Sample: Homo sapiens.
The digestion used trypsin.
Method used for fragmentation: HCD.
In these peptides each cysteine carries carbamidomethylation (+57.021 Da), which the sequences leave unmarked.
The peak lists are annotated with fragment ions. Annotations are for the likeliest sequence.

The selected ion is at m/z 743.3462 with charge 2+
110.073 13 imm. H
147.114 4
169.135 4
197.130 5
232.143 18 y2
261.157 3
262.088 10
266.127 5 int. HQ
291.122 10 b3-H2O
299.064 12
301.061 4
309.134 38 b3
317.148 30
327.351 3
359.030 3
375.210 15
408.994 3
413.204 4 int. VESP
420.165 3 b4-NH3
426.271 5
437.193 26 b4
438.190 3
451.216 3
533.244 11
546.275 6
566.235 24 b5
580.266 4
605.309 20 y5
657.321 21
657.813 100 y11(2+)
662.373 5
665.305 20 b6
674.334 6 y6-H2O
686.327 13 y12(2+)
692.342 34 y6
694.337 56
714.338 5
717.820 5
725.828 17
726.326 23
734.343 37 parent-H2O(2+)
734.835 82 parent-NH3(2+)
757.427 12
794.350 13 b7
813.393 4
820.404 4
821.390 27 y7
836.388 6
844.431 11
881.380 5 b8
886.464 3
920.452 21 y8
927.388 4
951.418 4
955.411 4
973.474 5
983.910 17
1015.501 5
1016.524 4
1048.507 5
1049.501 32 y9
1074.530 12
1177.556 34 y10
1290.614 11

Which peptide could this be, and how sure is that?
{"NGHQEVESPFQ(+0.98)GR": "99%"}

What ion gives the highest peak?
The ion y11(2+) gives the peak at m/z 657.813; it corresponds to the last 11 residues (HQEVESPFQGR), charge 2+.

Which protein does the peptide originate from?
Sodium channel regulatory subunit beta-3 (SCN3B, Q9NY72), residues 79 to 91.

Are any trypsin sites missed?
None present.